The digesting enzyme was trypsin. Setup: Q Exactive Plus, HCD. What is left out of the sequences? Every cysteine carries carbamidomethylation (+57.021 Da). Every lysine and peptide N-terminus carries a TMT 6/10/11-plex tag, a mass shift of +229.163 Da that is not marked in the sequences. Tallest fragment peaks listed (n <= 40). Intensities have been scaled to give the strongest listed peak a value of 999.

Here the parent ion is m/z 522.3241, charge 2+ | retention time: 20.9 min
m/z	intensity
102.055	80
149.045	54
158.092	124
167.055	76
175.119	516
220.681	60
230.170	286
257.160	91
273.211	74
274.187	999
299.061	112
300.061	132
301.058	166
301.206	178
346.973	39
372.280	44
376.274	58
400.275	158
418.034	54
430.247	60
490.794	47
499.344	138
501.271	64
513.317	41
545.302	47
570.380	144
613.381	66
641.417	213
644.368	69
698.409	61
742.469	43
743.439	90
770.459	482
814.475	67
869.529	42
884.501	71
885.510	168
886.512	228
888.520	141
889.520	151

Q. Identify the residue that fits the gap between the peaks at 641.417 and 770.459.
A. The gap equals 129.042 and corresponds to glutamate (E), which has a residue mass of 129.043.

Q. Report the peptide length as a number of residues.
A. Peptide length = 8 residues.

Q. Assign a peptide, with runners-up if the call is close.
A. AVVAAEVR
Certainty: 99%

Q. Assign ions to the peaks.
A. imm E (102.055) | y1-NH3 (158.092) | y1 (175.119) | tag ion (230.170) | y2-NH3 (257.160) | a1 (273.211) | y2 (274.187) | b1 (301.206) | a2 (372.280) | b2 (400.275) | b3 (499.344) | precursor-H2O^2 (513.317) | y5 (545.302) | b4 (570.380) | b5 (641.417) | y6 (644.368) | a6 (742.469) | y7 (743.439) | b6 (770.459) | b7 (869.529)

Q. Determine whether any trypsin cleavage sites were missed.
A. None were missed.

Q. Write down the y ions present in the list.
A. y1, y2, y5, y6 and y7.

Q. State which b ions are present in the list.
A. b1, b2, b3, b4, b5, b6 and b7.